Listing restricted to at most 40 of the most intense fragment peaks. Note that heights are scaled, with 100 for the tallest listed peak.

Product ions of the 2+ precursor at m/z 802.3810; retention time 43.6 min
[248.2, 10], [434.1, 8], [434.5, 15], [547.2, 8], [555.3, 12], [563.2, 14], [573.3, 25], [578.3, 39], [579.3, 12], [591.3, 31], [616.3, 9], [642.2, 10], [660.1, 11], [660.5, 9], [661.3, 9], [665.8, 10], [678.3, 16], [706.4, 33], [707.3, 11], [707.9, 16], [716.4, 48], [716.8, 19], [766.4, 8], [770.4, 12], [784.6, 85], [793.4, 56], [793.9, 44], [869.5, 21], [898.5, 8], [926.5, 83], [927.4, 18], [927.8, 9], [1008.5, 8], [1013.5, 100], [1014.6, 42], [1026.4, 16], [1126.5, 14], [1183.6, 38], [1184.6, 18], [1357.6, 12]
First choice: ATTM(ox)GLSGYQGSSVTK (confidence 99%)
Error: -5.3 ppm; Backbone bonds with an ion: 10 of 15; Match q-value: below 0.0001; From protein: Uncharacterized protein (AB1Y20_007093, A0AB34J277); Organism: Prymnesium parvum; Observed mass: 1602.747 Da; Order taken from the database: A1-T2, G11-V14, T15-K16
Peaks accounted for: 248.2 = y2, 573.3 = b6-H2O, 578.3 = y6, 579.3 = y6 isotope, 591.3 = b6, 660.5 = b7-H2O, 665.8 = y13++, 678.3 = b7, 706.4 = y7, 707.3 = y7 isotope, 716.4 = y14++, 793.4 = p-H2O++, 869.5 = y8, 898.5 = b9, 926.5 = y9, 927.4 = y9 isotope, 1008.5 = b10-H2O, 1013.5 = y10, 1014.6 = y10 isotope, 1026.4 = b10, 1126.5 = y11, 1183.6 = y12, 1184.6 = y12 isotope

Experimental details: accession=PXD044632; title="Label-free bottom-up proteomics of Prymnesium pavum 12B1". Derived from Prymnesium parvum. Recorded for this sample: strain: 12B1; material: lyophilized cell pellet; extract: tryptic peptides (urea/SDS lysate). Peptides were produced with trypsin as the protease. Measured on Orbitrap Fusion (CID). The fragment scans are low resolution (about ±0.5 m/z).